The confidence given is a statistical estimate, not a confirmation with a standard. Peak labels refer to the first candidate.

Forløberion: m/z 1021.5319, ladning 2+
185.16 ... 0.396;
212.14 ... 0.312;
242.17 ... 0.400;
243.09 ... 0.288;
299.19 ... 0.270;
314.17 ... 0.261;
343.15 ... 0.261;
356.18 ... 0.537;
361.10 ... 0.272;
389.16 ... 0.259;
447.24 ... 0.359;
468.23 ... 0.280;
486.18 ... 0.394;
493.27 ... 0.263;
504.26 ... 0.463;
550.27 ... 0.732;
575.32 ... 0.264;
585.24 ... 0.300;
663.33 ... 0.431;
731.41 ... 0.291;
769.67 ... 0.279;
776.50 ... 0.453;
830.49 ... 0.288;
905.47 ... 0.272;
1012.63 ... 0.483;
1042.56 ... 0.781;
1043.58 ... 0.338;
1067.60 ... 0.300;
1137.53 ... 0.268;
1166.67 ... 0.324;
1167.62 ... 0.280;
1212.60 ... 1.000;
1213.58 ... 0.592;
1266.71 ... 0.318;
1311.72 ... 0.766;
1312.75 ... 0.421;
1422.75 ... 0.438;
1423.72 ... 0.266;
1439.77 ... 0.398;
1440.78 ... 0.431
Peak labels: {"y12": 1212.60, "y10": 1042.56, "y13": 1311.72, "y6": 550.27, "y12+i": 1213.58, "y4": 356.18, "precursor-H2O^2": 1012.63, "b5": 504.26, "y8": 776.50, "y14-NH3": 1422.75, "y7": 663.33, "y14+i": 1440.78, "y13+i": 1312.75, "b3": 242.17, "y14": 1439.77, "b5-H2O": 486.18, "y10+i": 1043.58, "b12": 1266.71, "y2": 212.14, "b6-H2O": 585.24, "b7": 731.41, "b8": 830.49, "a4": 361.10, "y9": 905.47, "y3": 299.19, "b11": 1137.53, "y14-NH3+i": 1423.72, "a6": 575.32, "y5": 493.27, "b4": 389.16}
First choice: GPSFDVQVGLHELLGHGSGK[Label:13C(6)15N(2)]
Match probability: 0.99
Modified residues: a heavy SILAC label on K20
Elemental formula: C84[13C]6H140N24[15N]2O28
Monoisotopic mass: 2041.0472 Da
Precursor error: +1.0 ppm
Explained intensity: 81%
Protein: Dipeptidyl peptidase 3 (DPP3, Q9NY33)
Protein positions: 440-459
Order not fixed by the main ion series: G1-S3, G9-L10, G19-K20

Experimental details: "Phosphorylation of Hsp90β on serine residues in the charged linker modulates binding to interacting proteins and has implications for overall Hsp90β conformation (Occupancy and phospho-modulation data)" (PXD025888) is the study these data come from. The sample originates from Homo sapiens. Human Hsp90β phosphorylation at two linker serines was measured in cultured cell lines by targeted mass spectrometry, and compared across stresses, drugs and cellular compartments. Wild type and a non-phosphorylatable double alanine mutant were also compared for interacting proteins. Recorded on Orbitrap Fusion. Expect fragment mass errors of up to 0.5 m/z.